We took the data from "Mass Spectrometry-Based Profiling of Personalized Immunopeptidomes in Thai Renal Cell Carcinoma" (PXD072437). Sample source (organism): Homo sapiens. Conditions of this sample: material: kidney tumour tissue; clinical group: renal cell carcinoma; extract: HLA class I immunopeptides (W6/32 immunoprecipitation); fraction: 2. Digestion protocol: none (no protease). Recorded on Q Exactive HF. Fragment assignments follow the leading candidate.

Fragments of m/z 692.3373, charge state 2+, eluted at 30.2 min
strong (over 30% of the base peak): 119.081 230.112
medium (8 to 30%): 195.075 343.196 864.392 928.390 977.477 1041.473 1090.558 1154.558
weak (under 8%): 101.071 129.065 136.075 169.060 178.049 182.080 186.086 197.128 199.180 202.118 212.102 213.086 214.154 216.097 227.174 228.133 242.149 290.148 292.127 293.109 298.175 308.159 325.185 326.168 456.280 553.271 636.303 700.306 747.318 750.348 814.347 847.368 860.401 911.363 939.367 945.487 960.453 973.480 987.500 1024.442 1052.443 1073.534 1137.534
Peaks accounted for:
imm(Q) 101.071
imm(Y) 136.075
y1 182.080
internal-LL-CO 199.180
a2 202.118
b2-H2O 212.102
b2-NH3 213.086
internal-QL-CO 214.154
internal-SQ 216.097
internal-LL 227.174
internal-LN 228.133
b2 230.112
internal-QL 242.149
y2-H2O 292.127
y2-NH3 293.109
b3-H2O 325.185
b3-NH3 326.168
b3 343.196
b4 456.280
y4 553.271
y5-CH4SO 636.303
y5 700.306
y6-CH4SO 750.348
y6 814.347
y7-CH4SO 864.392
y7-NH3 911.363
y7 928.390
y8-CH4SO 977.477
b8 987.500
y8-NH3 1024.442
y8 1041.473
y9-CH4SO 1090.558
y9-NH3 1137.534
y9 1154.558
Peptide matches:
1. TQLLNNM[+15.9949]RSQY 99%
Modifications: oxidation on M7; Formula: C57H94N18O20S; From protein: Keratin, type I cytoskeletal 10 (KRT10, P13645); Protein positions: 315-325; Taxon: Homo sapiens